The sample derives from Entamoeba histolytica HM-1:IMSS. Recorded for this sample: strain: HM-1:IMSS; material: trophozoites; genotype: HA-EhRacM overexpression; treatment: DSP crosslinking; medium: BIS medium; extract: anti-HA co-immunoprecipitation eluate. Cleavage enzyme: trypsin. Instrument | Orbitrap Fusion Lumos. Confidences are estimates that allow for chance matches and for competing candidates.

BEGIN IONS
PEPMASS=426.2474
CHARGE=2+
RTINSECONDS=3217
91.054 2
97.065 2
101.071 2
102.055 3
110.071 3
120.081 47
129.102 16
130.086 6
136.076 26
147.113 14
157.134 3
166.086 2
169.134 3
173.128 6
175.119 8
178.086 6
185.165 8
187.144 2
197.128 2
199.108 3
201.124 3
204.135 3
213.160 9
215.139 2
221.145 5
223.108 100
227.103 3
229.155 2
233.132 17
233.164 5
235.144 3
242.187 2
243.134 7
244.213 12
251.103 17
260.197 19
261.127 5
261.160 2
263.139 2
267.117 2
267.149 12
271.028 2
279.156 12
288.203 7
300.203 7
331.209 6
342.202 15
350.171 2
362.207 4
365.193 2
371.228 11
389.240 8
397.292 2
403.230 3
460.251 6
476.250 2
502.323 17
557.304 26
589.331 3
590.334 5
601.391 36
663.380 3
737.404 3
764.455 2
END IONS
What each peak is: 147.113 y1 +K, 260.197 y2 +L, 389.240 y3 +E, 502.323 y4 +I, 601.391 y5 +V, 764.455 y6 +Y, 251.103 b2 +SY, 350.171 b3 +V, 129.102 y1-H2O, 130.086 y1-NH3, 242.187 y2-H2O, 371.228 y3-H2O, 223.108 a2, 185.165 VI-CO internal, 213.160 VI internal, 215.139 IE-CO internal, 235.144 YV-CO internal, 243.134 IE internal, 263.139 YV internal, 342.202 VIE internal, 102.055 imm(E), 136.076 imm(Y)
Leading candidate: SYVIELK [99%]
Chemical formula: C40H66N8O12
Error: +0.3 ppm
Bond coverage: 6 of 6
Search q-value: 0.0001
Source protein: Coronin (EHI_122800, C4M5M6)
Organism: Entamoeba histolytica
Stretches of unproven order: none